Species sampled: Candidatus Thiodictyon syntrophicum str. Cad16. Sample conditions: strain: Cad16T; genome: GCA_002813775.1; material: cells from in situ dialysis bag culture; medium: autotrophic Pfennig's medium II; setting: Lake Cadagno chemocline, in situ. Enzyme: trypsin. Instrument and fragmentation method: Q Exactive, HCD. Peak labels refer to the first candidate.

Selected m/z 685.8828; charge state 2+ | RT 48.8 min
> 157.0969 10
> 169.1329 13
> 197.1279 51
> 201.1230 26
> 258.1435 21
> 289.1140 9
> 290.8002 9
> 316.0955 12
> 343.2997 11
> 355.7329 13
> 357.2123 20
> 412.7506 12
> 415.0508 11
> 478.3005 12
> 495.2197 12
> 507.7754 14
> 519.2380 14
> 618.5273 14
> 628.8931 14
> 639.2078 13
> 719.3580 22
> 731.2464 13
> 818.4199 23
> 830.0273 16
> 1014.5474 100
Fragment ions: [(157.10, "b(2)"), (169.13, "internal-PV-CO"), (197.13, "internal-PV"), (201.12, "internal-VT"), (258.14, "y(3)-NH3"), (357.21, "b(4)"), (507.78, "y(10) 2+"), (519.24, "y(5)"), (719.36, "y(7)"), (818.42, "y(8)"), (1014.55, "y(10)")]
First choice: VGVTPVVTVDEAGK
Estimated probability: 90%
Also possible: -
Formula: C60H103N15O21 | Monoisotopic mass: 1369.7453 Da | Backbone bonds with an ion: 5 of 13 | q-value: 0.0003 | Source protein: Cytochrome-c oxidase, cbb3-type subunit II (THSYN_08765, A0A2K8U630) | Position in protein: 61-74 | Taxon: Candidatus Thiodictyon | Observed mass: 1369.751 Da